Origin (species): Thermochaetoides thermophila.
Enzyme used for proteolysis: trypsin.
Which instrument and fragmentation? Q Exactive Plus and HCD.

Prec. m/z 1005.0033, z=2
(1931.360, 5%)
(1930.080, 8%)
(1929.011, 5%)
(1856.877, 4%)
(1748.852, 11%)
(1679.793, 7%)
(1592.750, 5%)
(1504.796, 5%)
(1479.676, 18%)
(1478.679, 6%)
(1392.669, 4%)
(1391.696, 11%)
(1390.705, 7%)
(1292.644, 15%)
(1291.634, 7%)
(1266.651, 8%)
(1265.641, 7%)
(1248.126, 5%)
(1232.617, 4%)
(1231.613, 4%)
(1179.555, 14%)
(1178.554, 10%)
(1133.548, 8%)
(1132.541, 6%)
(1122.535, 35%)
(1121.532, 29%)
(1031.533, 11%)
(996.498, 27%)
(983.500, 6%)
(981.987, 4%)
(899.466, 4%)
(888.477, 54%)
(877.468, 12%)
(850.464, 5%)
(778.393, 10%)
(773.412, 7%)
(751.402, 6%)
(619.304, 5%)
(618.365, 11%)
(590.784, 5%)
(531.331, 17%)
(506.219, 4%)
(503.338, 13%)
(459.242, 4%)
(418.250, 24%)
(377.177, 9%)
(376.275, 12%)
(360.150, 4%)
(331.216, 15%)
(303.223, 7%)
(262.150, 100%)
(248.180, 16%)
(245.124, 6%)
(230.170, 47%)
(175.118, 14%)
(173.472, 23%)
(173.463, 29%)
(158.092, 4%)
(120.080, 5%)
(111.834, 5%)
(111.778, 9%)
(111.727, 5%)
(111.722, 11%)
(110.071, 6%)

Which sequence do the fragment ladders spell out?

Precursor neutral mass is 2007.992 Da (m/z 1005.0033, charge state 2+).

y ladder, starting at 19.018 for water plus a proton, read from the C-terminus:
y1 175.118: +156.100 = R
y2 262.150: +87.032 = S
y3 377.177: +115.027 = D
y4 506.219: +129.042 = E
y5 619.304: +113.085 = L/I
y? 888.477: +269.173 = possibly L/I + R (order not shown)
y? 1132.541: +244.064 = possibly D + E (order not shown)
y? 1231.613: +99.072 = V
y? 1478.679: +247.066 = possibly C(+57.02) + S (order not shown)
What is left from the last y ion to MH+: 530.32 = a stretch that the mass alone does not identify

b fragments, read from the N-terminus, starting with one proton (1.007):
b1 331.216: +330.209 = T with the terminal +229.16
b2 418.250: +87.034 = S
b3 531.331: +113.081 = L/I
b4 618.365: +87.034 = S
b5 778.393: +160.028 = C(+57.02)
b6 877.468: +99.075 = V
b8 1121.532: +244.064 = possibly D + E (order not shown)
b9 1178.554: +57.022 = G
b10 1291.634: +113.080 = L/I
b11 1390.705: +99.071 = V

Result: (+229.16)-TSLSC(+57.02)V[244.064 Da]GLVLEDSR, incomplete where a mass is shown. Each L may be isoleucine.

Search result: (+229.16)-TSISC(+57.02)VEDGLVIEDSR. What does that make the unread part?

244.064 = ED (calculated 244.070)
Calculated mass 2007.999 Da; observed 2007.992 Da.

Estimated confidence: 99%
Peaks accounted for: y1-NH3 158.092; y1 175.118; intact tag 230.170; y2-NH3 245.124; y2 262.150; a1 303.223; b1 331.216; y3-NH3 360.150; y3 377.177; b2 418.250; a3 503.338; y4 506.219; b3 531.331; b4 618.365; y5 619.304; b5 778.393; b6 877.468; y8 888.477; prec-NH3^2 996.498; b8 1121.532; b8 isotope 1122.535; y10 1132.541; y10 isotope 1133.548; b9 1178.554; b9 isotope 1179.555; y11 1231.613; y11 isotope 1232.617; b10 1291.634; b11 1390.705; b11 isotope 1391.696; y13 1478.679